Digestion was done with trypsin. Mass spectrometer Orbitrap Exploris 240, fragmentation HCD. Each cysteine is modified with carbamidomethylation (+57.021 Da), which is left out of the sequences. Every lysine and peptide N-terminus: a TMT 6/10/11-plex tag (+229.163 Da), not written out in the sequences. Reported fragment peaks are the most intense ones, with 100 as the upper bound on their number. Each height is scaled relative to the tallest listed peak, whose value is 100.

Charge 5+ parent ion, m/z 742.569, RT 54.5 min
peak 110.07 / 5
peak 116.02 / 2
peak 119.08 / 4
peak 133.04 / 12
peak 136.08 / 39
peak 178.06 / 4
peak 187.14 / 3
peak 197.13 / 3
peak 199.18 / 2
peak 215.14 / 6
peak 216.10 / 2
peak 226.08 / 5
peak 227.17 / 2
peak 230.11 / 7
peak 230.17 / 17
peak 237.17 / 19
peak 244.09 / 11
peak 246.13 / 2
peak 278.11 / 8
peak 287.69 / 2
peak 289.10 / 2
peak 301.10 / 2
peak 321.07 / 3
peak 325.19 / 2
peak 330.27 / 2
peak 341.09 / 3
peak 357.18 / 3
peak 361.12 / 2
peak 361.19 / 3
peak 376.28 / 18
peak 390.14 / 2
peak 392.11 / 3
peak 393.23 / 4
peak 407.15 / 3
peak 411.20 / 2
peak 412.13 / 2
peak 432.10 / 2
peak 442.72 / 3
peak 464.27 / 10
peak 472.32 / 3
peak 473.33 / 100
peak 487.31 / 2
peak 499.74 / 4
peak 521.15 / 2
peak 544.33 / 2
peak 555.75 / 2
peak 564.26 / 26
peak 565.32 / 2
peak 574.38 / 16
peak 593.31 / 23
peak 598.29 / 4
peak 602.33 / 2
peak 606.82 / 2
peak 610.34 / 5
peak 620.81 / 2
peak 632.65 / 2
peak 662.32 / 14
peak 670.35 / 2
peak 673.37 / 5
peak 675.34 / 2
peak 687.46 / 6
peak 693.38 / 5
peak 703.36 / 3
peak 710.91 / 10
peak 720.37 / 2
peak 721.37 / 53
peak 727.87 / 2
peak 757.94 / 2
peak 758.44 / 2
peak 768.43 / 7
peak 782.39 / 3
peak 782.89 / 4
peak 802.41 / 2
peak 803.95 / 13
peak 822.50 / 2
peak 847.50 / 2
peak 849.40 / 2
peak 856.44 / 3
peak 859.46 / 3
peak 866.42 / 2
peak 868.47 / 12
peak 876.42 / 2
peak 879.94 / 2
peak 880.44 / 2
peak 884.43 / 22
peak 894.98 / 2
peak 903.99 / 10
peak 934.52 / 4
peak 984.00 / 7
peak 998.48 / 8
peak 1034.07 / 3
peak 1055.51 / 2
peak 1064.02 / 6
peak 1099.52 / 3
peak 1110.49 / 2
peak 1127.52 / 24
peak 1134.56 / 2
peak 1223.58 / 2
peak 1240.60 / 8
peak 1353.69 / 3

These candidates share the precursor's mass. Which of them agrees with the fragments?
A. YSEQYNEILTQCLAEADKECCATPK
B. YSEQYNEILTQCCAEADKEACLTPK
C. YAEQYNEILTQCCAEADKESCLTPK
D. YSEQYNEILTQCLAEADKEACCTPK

The peptide is YAEQYNEILTQCCAEADKESCLTPK (C).

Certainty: 99%
Annotated peaks:
* 473.33 = y2+
* 721.37 = b4+
* 136.08 = imm Y
* 1127.52 = b7+
* 593.31 = b3+
* 884.43 = b5+
* 237.17 = y2++
* 376.28 = y1+
* 230.17 = intact tag
* 574.38 = y3+
* 803.95 = y10++
* 868.47 = y11++
* 133.04 = imm C(cam)
* 244.09 = int. NE
* 464.27 = b2+
* 903.99 = y12++
* 710.91 = y8++
* 998.48 = b6+
* 278.11 = int. YN
* 1240.60 = b8+
* 768.43 = y9++
* 230.11 = int. TQ
* 984.00 = y13++
* 1064.02 = y14++
* 687.46 = y4+
* 215.14 = int. LT
* 226.08 = int. NE-H2O
* 693.38 = a4+
* 673.37 = int. EADK
* 393.23 = b1+
* 934.52 = y6+
* 859.46 = y11-H2O++
* 407.15 = int. YNE
* 321.07 = int. CC
* 357.18 = int. NEI
* 197.13 = int. LT-H2O
* 1099.52 = a7+
* 392.11 = int. CCA
* 856.44 = a5+
* 703.36 = b4-H2O+
* 1353.69 = b9+
* 187.14 = int. LT-CO
* 847.50 = y5+
* 216.10 = int. NE-CO
* 866.42 = b5-H2O+
* 289.10 = int. QC
* 361.12 = int. CAE
* 1223.58 = b8-NH3+
* 544.33 = int. ADK
* 602.33 = int. DKE
* 199.18 = int. IL-CO
* 521.15 = int. CCAE
* 390.14 = int. TQC
* 565.32 = a3+
* 1110.49 = b7-NH3+
* 227.17 = int. IL
* 894.98 = y12-H2O++
* 287.69 = y3++
* 487.31 = int. KE
* 1055.51 = y14-NH3++